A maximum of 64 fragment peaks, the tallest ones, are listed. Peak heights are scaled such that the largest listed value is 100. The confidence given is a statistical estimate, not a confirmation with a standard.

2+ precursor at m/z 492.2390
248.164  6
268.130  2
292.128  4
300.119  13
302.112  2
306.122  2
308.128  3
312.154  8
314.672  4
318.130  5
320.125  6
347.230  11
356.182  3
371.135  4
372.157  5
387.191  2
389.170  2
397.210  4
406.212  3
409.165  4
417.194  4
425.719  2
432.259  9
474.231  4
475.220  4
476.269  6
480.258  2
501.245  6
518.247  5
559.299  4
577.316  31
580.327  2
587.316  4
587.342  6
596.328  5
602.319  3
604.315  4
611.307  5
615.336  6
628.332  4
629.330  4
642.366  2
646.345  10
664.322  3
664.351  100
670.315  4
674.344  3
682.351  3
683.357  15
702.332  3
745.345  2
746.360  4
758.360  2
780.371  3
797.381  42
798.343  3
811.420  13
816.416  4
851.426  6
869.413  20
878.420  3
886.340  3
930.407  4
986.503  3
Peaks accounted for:
mz,ion
248.164,y2
347.230,y3
476.269,y4
577.316,y5
664.351,y6
811.420,y7
406.212,y7++
320.125,b3
559.299,y5-H2O
646.345,y6-H2O
397.210,y7-H2O++
851.426,y8-NH3
425.719,y8-H2O++
302.112,b3-H2O
292.128,a3
300.119,int STE-H2O
318.130,int STE
Match: DGFSTEVTK (prob. 0.99)
Mods: none | Elemental formula: C42H66N10O17 | Calculated mass: 982.4607 Da | Share of listed intensity explained: 48% | Cleavages seen: 6 of 8 | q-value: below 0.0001 | Protein: Methylenetetrahydrofolate--tRNA-(uracil-5-)-methyltransferase TrmFO (trmFO, Q9A566) | Position in protein: 110-118 | Protein's organism: Caulobacter vibrioides | Measured neutral mass: 982.463 Da

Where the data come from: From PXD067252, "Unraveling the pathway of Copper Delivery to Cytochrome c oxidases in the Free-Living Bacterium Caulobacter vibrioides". The analysed material came from Caulobacter vibrioides NA1000. Conditions of this sample: strain: NA1000; material: whole cells. The proteins were cleaved with trypsin. The mass spectrometer used for acquisition was timsTOF Pro.